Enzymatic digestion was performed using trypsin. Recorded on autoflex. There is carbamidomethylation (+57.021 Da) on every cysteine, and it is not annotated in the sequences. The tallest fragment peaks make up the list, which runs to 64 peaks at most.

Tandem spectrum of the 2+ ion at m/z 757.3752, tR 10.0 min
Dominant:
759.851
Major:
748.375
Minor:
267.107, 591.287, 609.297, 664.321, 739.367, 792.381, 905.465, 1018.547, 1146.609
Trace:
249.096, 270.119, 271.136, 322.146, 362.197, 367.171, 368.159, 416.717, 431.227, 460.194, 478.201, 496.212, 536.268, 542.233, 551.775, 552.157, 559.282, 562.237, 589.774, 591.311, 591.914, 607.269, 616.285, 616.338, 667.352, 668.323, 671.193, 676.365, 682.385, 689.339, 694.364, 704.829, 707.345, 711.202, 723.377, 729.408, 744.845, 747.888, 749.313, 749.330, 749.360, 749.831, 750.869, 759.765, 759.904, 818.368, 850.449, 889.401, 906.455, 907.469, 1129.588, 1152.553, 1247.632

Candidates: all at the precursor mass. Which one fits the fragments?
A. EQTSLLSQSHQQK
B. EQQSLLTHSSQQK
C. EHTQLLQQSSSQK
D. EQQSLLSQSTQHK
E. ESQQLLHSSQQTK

C, peptide EHTQLLQQSSSQK.

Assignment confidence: very strong, 99%
Matched peaks:
249.096	b2-H2O
267.107	b2
362.197	y3
367.171	internal HTQ
368.159	b3
416.717	b7-H2O(2+)
431.227	y4-H2O
478.201	b4-H2O
496.212	b4
536.268	y5
591.287	b5-H2O
609.297	b5
664.321	y6
748.375	p-H2O(2+)
792.381	y7
850.449	b7
905.465	y8
1018.547	y9
1129.588	y10-NH3
1146.609	y10
1152.553	b10
1247.632	y11